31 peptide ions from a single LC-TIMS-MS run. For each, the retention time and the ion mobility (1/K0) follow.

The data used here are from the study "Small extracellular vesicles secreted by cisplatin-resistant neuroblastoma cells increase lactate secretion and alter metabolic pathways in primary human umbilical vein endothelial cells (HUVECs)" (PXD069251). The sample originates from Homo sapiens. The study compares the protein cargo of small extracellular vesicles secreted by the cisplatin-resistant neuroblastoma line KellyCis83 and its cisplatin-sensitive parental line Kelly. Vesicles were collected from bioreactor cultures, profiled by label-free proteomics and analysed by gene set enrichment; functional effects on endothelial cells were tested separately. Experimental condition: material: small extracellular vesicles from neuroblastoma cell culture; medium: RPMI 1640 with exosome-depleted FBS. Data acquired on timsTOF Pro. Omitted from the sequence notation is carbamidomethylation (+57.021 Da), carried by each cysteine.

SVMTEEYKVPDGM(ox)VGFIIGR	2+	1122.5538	40.0	1.246
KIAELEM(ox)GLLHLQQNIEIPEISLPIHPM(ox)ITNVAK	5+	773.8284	52.6	1.053
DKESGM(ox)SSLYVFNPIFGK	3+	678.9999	44.3	0.866
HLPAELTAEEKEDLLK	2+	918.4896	27.6	1.198
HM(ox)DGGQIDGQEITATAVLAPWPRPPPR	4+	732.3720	38.6	1.016
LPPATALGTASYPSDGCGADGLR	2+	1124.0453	33.3	1.230
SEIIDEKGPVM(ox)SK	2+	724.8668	15.5	0.990
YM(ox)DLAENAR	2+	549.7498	13.7	0.868
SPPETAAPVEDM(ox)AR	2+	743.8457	15.6	0.989
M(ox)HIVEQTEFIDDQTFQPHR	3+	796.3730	28.2	0.975
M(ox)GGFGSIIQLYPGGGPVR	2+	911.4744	45.5	1.097
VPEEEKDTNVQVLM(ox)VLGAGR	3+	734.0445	34.9	0.905
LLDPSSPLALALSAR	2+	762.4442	48.9	1.038
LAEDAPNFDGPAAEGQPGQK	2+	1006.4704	24.6	1.118
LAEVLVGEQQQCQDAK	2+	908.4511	23.9	1.096
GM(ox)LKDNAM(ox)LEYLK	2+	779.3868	22.6	1.032
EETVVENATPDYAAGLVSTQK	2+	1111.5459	34.5	1.208
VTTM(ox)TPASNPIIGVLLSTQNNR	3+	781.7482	50.6	1.015
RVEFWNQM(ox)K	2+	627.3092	18.4	0.913
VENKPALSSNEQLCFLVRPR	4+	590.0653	31.0	0.883
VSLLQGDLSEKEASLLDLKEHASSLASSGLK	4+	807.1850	43.3	1.011
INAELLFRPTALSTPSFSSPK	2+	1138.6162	44.1	1.296
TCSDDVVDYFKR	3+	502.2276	28.1	0.786
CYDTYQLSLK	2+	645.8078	28.7	0.933
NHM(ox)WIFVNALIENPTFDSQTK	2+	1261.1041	48.1	1.303
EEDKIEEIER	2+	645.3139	15.5	0.932
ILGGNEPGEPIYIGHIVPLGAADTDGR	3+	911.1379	44.5	0.983
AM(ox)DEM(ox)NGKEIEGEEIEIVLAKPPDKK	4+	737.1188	29.5	0.936
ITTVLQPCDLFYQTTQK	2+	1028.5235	45.0	1.192
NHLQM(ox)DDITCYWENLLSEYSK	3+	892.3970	53.7	0.976
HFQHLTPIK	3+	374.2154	12.4	0.747